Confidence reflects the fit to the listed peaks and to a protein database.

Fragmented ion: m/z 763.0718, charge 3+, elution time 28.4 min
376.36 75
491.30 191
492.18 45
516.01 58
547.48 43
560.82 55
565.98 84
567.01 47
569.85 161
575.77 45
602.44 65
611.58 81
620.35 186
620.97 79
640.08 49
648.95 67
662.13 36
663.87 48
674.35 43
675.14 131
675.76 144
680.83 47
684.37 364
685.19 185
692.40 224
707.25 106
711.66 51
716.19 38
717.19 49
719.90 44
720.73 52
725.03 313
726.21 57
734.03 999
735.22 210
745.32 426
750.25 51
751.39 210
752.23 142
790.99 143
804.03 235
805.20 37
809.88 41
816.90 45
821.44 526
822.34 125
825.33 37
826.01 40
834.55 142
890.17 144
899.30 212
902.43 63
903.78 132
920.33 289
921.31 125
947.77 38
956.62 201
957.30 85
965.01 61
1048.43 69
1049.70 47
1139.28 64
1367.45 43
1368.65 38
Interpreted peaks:
y_1: 376.36
y_2: 491.30
y_2 isotope: 492.18
b_8-H2O^2+: 560.82
b_8^2+: 569.85
b_9-H2O^2+: 611.58
y_3: 620.35
y_9^2+: 648.95
y_10^2+ or b_10^2+: 684.37
a_4: 692.40
y_4: 707.25
b_11-H2O^2+ or y_11-H2O^2+: 725.03
y_11^2+ or b_11^2+: 734.03
b_12^2+: 790.99
y_5 or b_5: 821.44
b_13^2+: 834.55
b_14-H2O^2+: 890.17
b_14^2+: 899.30
b_15^2+ or y_15-H2O^2+: 956.62
y_7: 1048.43
Top candidate: K(tmt)TC(cam)TTVAFTQVNSEDK(tmt) [90%]; else (tmt)-KTC(cam)TTVAFTQVNSEDK(tmt) [10%]
Chemical formula: C92[13C]8H165N23[15N]2O33S | Backbone bonds with an ion: 7 of 15 | Observed mass: 2286.194 Da | Stretches of unproven order: K1-A7, Q10-N12

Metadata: Organisms in this study: Homo sapiens and Mus musculus. Cleaved with trypsin. Peptides were fragmented with CID. Fragments were measured at unit resolution, so match them within 0.5 m/z.